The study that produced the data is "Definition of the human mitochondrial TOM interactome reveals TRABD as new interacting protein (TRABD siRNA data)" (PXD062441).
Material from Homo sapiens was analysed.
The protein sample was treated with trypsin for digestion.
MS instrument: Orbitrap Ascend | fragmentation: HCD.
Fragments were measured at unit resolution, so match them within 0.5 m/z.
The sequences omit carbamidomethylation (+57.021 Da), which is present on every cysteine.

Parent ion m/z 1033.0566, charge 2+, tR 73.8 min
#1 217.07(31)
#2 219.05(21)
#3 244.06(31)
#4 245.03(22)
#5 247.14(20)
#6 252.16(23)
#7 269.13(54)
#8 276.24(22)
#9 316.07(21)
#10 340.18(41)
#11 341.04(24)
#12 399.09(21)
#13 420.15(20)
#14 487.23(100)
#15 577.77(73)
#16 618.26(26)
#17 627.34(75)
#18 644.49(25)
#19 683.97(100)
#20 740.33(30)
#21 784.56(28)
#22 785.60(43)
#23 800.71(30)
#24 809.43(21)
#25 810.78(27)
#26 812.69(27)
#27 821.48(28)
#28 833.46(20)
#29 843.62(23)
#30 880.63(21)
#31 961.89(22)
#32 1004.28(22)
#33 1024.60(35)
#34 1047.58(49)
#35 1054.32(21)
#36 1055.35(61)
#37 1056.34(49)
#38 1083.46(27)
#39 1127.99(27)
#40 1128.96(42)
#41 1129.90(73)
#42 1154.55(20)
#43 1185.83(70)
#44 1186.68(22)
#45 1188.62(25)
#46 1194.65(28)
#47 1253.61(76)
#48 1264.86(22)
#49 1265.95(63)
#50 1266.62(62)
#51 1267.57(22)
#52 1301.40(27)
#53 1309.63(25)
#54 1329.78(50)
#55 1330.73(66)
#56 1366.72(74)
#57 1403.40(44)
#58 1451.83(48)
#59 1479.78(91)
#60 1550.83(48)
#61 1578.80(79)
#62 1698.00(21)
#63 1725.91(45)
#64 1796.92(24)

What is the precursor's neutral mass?
2064.099 Da; that is (m/z − 1.00728) times 2.

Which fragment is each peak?
a2 (217.07), y2-NH3 (252.16), y2 (269.13), b3 (316.07), y3 (340.18), y4 (487.23), b10(2+) (577.77), b11(2+) (627.34), b12(2+) (683.97), b13(2+) (740.33), y7 (812.69), b9 (1083.46), b10 (1154.55), b11 (1253.61), b12 (1366.72), b13 (1479.78), b14 (1578.80), b15 (1725.91), b16 (1796.92)

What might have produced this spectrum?
MLAEDELR[Label:13C(6)15N(4)]DAVLLVFANK[Label:13C(6)15N(2)] (almost certain, 99%)

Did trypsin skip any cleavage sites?
No missed sites.

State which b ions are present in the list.
b3, b9, b10, b11, b12, b13, b14, b15 and b16.

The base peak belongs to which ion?
m/z 683.97 is due to b12(2+), that is, the first 12 residues (MLAEDELRDAVL), charge 2+.